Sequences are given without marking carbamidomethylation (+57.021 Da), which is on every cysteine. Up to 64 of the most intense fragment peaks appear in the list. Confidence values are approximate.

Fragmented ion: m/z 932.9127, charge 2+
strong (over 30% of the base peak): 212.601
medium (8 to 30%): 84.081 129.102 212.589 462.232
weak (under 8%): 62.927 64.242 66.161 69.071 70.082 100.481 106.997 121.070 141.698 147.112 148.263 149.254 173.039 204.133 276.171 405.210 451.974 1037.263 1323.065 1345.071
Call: KFADYFQQGDMESNGK
Estimated confidence: fairly confident, 90%
Formula: C81H117N21O28S
Monoisotopic mass: 1863.8098 Da
Precursor error: +0.6 ppm
Matched intensity: 28%
Backbone bonds with an ion: 5 of 15
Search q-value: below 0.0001
Protein match: Glucose-6-phosphate isomerase (CNAG_03916, J9VJ43)
Protein positions: 352-367
Neutral mass: 1863.811 Da
Order taken from the database: K1-F2, A3-D4, Y5-E12, S13-N14
Assignments:
- 147.112: y1+
- 204.133: y2+
- 405.210: y4+
- 276.171: b2+
- 462.232: b4+
- 129.102: y1-H2O+
- 84.081: K-NH3 immonium

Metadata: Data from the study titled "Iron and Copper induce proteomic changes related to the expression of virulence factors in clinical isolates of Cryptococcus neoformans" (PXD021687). Sample: Cryptococcus neoformans VNI. Experimental condition: strain: clinical isolate 2807 (VNI); material: cytoplasmic protein extract of yeast cells; medium: minimal medium. Digestion: trypsin. Mass spectrometer: Q Exactive HF.